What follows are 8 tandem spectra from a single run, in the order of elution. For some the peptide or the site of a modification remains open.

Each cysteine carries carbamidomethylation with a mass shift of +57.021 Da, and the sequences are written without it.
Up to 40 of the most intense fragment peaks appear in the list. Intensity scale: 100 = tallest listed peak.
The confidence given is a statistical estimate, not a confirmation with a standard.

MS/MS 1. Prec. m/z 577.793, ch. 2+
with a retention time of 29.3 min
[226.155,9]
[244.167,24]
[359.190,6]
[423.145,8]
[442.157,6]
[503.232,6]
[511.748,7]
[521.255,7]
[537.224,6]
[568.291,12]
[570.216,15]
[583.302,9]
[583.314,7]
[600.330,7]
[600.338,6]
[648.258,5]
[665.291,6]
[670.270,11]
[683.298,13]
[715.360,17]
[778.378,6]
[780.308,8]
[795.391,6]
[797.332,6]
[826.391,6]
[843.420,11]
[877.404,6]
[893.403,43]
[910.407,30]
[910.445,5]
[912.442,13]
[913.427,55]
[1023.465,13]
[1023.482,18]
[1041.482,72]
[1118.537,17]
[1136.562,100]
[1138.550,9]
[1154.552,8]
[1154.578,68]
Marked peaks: 244.167 y2 +PK | 359.190 y3 +D | 600.338 y5 +QI | 715.360 y6 +D | 843.420 y7 +Q | 1041.482 y9 +Q(-nh3)S | 521.255 y9²⁺ | 683.298 b6 | 226.155 y2-H2O | 583.314 y5-NH3 | 826.391 y7-NH3 | 912.442 y8-H2O | 913.427 y8-NH3 | 1023.482 y9-H2O | 537.224 b5-H2O | 665.291 b6-H2O | 778.378 b7-H2O | 893.403 b8-H2O | 442.157 internal-Q(-nh3)SQD
Match: IQ(-nh3)SQDQIDPK
ID confidence: 0.45
Alternatives: IQSQ(-nh3)DQIDPK (0.25); other (0.30)

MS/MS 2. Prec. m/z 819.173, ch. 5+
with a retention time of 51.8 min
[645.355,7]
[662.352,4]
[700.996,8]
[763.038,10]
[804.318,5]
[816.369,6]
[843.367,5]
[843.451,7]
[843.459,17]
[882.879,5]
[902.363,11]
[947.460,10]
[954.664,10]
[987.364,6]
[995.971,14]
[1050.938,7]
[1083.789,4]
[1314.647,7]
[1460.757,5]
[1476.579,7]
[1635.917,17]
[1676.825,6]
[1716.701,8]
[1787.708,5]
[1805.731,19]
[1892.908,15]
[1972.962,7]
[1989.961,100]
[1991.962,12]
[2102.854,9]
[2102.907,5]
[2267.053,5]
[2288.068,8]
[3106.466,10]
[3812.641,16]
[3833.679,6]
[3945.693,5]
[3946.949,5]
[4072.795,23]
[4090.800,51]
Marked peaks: 645.355 y6 | 843.459 y8 +PT | 662.352 y12²⁺ | 1460.757 y13 +H | 1676.825 y15 +SE | 1892.908 y17 +TD | 1989.961 y18 +P | 763.038 y21³⁺ +PAE | 3106.466 y29 | 1805.731 b16 | 2102.854 b19 +PAE | 1083.789 b29³⁺ | 3945.693 b36 | 1972.962 y18-NH3 | 1716.701 b15-H2O | 1787.708 b16-H2O
Match: FLGEEEQEPEHQEGAAPAEPTDSEHLTEHPTLEGAQK + an aluminium ion in place of three protons (+23.958 Da) (site open)
ID confidence: 0.40
Alternatives: other (0.60)

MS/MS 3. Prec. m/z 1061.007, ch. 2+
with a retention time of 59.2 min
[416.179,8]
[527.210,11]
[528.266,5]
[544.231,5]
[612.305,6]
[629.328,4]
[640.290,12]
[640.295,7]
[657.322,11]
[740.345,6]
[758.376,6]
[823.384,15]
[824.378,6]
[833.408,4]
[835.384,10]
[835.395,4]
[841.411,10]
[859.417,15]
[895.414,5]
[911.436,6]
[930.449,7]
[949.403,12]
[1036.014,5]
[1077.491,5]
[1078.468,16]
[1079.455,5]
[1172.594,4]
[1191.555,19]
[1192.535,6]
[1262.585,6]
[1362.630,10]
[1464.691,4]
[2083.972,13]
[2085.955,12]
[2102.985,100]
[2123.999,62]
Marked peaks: 835.384 y8 | 1078.468 y10 +QD | 1191.555 y11 +I | 1262.585 y12 +A | 1464.691 y14 +TT | 416.179 b4 | 544.231 b5 +Q | 657.322 b6 +L | 758.376 b7 +T | 859.417 b8 +T | 930.449 b9 +A | 527.210 b5-NH3 | 640.295 b6-NH3 | 841.411 b8-H2O | 629.328 a6
Match: QTADQLTTAIQDAQN(deam)DSATK
ID confidence: 0.70
Alternatives: QTADQLTTAIQDAQ(deam)NDSATK (0.15); other (0.15)

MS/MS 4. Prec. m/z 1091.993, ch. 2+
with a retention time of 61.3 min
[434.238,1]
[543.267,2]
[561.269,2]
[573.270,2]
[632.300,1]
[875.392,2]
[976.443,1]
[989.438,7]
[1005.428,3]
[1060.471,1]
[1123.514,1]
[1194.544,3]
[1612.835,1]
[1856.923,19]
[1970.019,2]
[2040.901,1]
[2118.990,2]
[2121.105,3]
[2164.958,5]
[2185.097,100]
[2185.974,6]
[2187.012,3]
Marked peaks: 989.438 y9 | 1060.471 y10 +A | 2040.901 y19 | 561.269 b6 | 875.392 b9 +ANE | 976.443 b10 +T | 1123.514 b11 +F | 1194.544 b12 +A
Match: AAAM(ox)TVANETFAPEGGDMDIR
ID confidence: 0.90
Alternatives: n/a
Elemental formula: C90H143N25O34S2; Calculated mass: 2181.9671 Da; Intensity explained: 11%

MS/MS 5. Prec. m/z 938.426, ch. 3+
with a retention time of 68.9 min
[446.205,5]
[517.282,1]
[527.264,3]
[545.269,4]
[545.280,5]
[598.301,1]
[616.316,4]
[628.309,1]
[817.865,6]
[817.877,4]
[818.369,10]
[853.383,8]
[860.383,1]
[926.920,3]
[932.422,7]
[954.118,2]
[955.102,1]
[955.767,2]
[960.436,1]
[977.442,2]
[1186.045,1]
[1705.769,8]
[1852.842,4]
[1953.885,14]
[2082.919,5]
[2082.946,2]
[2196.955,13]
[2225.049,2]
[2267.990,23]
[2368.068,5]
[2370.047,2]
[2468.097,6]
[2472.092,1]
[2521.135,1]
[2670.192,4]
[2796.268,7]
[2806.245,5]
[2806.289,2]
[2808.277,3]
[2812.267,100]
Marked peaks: 817.865 y15²⁺ | 1705.769 y16 +A | 853.383 y16²⁺ | 1852.842 y17 +F | 926.920 y17²⁺ | 1953.885 y18 +T | 977.442 y18²⁺ | 2082.919 y19 +E | 2368.068 y22 +VAN(deam) | 446.205 b5 | 545.280 b6 +V | 616.316 b7 +A | 860.383 b9 +N(deam)E | 527.264 b6-H2O | 598.301 b7-H2O | 517.282 a6 | 932.422 prec-H2O³⁺ | 818.369 y15²⁺+i
Match: AAAMTVAN(deam)ETFAPEGGDMDIRPYDGGR
ID confidence: 0.50
Alternatives: AAAMTVANETFAPEGGDMDIRPYDGGR as its M+1 isotope (0.40)

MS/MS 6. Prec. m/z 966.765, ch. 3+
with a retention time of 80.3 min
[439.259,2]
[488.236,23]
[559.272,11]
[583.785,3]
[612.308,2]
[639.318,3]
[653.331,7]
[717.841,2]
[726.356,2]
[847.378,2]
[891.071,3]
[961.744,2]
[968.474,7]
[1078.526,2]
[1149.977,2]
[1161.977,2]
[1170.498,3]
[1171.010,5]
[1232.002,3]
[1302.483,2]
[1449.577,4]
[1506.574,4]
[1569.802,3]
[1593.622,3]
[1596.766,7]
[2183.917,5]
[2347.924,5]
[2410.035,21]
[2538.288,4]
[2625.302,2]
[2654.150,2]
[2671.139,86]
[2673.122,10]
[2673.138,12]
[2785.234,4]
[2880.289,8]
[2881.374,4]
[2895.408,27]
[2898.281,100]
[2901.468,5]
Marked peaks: 488.236 y4 | 559.272 y5 +A | 1302.483 y12 | 1449.577 y13 +F | 1506.574 y14 +G | 1593.622 y15 +S | 2347.924 y21 | 2671.139 y24 +PLI | 653.331 b11²⁺ | 1596.766 b14 +SGF | 1170.498 b21²⁺ | 2654.150 y24-NH3 | 1161.977 b21-NH3²⁺ | 2898.281 prec | 439.259 internal-PLID | 1171.010 b21²⁺+i
Match: NLPLIDEHEMLSGFD(-h2o)DDDDSVAPEDK
ID confidence: 0.05
Alternatives: NLPLIDEHEMLSGFDDD(-h2o)DDSVAPEDK (0.05); NLPLIDEHEMLSGFDDDD(-h2o)DSVAPEDK (0.05); NLPLIDEHEMLSGFDDDDD(-h2o)SVAPEDK (0.05); other (0.80)

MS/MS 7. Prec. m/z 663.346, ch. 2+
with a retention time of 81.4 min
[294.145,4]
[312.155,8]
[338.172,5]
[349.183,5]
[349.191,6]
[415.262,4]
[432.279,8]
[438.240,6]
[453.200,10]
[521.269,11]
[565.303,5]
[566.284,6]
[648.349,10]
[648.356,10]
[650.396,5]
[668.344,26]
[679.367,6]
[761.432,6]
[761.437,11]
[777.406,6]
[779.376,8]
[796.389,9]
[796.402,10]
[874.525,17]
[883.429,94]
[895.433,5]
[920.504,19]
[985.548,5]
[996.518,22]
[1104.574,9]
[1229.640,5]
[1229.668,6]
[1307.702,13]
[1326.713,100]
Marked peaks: 349.191 y2 +W(ox)K | 521.269 y4 +TA | 668.344 y5 +F | 796.402 y6 +Q | 883.429 y7 +S | 996.518 y8 +L | 779.376 y6-NH3 | 312.155 b3-H2O
Match: ESLLSQFTAW(ox)K
ID confidence: 0.75
Alternatives: other (0.25)

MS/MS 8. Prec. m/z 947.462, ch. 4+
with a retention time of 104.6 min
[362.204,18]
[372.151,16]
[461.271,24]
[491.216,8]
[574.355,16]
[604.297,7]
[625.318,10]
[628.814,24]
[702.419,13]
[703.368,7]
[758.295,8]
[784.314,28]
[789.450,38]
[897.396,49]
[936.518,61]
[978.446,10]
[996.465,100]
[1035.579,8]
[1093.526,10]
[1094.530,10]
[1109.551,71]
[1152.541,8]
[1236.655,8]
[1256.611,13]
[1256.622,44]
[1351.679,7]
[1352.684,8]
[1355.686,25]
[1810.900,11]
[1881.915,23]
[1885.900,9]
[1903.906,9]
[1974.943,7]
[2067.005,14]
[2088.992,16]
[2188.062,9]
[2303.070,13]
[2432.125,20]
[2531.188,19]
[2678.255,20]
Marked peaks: 362.204 y3 +QSK | 461.271 y4 +V | 574.355 y5 +L | 702.419 y6 +Q | 789.450 y7 +S | 936.518 y8 +F | 1035.579 y9 +V | 1236.655 y12 +GGS | 1351.679 y13 +D | 1903.906 y19 | 1974.943 y20 +A | 2088.992 y21 +N | 2188.062 y22 +V | 1094.530 y22²⁺ | 2303.070 y23 +D | 2432.125 y24 +E | 2531.188 y25 +V | 2678.255 y26 +F | 372.151 b3 +NQE | 784.314 b7 | 897.396 b8 +L | 996.465 b9 +V | 1109.551 b10 +L | 1256.611 b11 +F | 1355.686 b12 +V | 1885.900 y19-H2O | 978.446 b9-H2O | 491.216 internal-FVED | 625.318 internal-PEDALV | 1352.684 y13+i
Match: NQEPEDALVLFVEDVNAAVDGSTDGGSVFSQLVQSK plus a sodium ion in place of a proton (+21.982 Da), site not determined
ID confidence: 0.90
Alternatives: n/a

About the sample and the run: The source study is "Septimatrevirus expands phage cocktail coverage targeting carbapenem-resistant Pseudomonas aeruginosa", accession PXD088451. Proteins extracted in SDT buffer at 95°C, FASP digestion with trypsin, peptides extracted with formic acid/acetonitrile into PEG-preloaded vials; nanoLC (RSLC, 2-column, 108 min) DDA on timsTOF HT. Enzyme used for proteolysis: trypsin. Instrument used: timsTOF HT.